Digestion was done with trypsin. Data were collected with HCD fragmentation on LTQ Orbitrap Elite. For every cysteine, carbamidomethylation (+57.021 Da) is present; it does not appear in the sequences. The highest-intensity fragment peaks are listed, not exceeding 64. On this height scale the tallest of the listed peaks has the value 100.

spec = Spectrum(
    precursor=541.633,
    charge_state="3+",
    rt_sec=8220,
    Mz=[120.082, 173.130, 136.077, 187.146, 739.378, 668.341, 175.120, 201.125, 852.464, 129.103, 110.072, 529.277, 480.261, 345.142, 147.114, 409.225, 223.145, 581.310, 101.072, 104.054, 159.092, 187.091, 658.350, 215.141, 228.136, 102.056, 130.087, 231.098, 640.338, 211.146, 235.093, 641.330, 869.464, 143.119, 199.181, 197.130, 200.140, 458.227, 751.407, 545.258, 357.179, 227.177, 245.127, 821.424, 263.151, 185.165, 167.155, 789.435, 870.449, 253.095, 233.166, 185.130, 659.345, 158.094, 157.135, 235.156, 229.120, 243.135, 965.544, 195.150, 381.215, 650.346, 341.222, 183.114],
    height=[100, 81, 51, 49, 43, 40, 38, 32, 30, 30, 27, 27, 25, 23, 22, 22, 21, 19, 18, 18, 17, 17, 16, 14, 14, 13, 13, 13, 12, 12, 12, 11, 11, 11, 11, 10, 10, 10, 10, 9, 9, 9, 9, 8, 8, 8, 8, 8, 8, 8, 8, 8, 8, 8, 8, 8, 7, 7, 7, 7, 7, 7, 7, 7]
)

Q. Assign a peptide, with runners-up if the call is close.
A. SLTENILLASTAFSR
Confidence: almost certain, 99%

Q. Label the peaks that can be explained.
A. 102.06 (immonium E); 120.08 (immonium F); 157.14 (int(LA-CO)); 158.09 (y1-NH3); 173.13 (a2); 175.12 (y1); 183.11 (b2-H2O); 185.13 (int(LA)); 187.15 (int(LT-CO)); 197.13 (int(LT-H2O)); 199.18 (int(IL-CO)); 200.14 (int(NI-CO)); 201.13 (b2); 215.14 (int(LT)); 227.18 (int(IL)); 228.14 (int(NI)); 231.10 (int(TE)); 245.13 (y2-NH3); 341.22 (int(NIL)); 345.14 (int(TEN)); 357.18 (int(ENI)); 409.23 (y3); 458.23 (int(LTEN)); 480.26 (y4); 545.26 (b5); 581.31 (y5); 640.34 (b6-H2O); 658.35 (b6); 668.34 (y6); 739.38 (y7); 852.46 (y8); 965.54 (y9)

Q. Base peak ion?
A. m/z 120.082 is labelled immonium F, which refers to the immonium ion of phenylalanine.